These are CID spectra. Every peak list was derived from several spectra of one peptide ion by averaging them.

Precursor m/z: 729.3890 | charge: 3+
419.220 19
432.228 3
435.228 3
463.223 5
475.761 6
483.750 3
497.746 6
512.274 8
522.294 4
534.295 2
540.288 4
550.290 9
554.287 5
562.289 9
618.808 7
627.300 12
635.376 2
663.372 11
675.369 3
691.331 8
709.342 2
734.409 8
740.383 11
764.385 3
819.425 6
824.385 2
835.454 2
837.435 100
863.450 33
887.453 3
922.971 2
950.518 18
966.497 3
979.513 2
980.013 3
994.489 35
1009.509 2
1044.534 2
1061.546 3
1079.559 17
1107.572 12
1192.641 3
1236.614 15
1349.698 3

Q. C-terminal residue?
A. The residue is lysine (K).

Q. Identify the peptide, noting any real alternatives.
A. VEIAHIAEMIELPIDHVEK - 99%

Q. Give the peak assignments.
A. 419.220 -> y7^2; 432.228 -> b8^2; 463.223 -> int PIDH; 475.761 -> y8^2; 497.746 -> b9^2; 512.274 -> y4; 522.294 -> a5; 540.288 -> y9^2; 550.290 -> b5; 554.287 -> b10^2; 562.289 -> int PIDHV; 618.808 -> b11^2; 627.300 -> y5; 635.376 -> a6; 663.372 -> b6; 691.331 -> int PIDHVE; 734.409 -> b7; 740.383 -> y6; 819.425 -> y7-H2O; 835.454 -> a8; 837.435 -> y7; 863.450 -> b8; 887.453 -> y15^2; 922.971 -> y16^2; 950.518 -> y8; 966.497 -> a9; 979.513 -> y17^2; 980.013 -> y17^2 M+1; 994.489 -> b9; 1061.546 -> y9-H2O; 1079.559 -> y9; 1107.572 -> b10; 1192.641 -> y10; 1236.614 -> b11; 1349.698 -> b12